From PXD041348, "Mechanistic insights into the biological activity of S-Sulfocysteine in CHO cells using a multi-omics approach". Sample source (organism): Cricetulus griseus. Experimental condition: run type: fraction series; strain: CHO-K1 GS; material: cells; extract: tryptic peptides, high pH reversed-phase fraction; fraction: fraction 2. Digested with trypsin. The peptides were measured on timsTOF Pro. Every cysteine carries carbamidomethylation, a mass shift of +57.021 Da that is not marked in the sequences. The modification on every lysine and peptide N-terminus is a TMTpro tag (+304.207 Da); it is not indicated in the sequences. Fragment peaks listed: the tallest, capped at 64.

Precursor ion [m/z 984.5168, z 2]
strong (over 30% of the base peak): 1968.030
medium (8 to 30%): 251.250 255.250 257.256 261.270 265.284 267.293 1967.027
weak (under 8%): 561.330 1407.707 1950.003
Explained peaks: y11 = 1407.707, b2 +QQ = 561.330, precursor = 1968.030
Leading candidate: QQPGESGGQTDQK (confidence 0.60); else anything else (confidence 0.40)
Observed mass: 1967.019 Da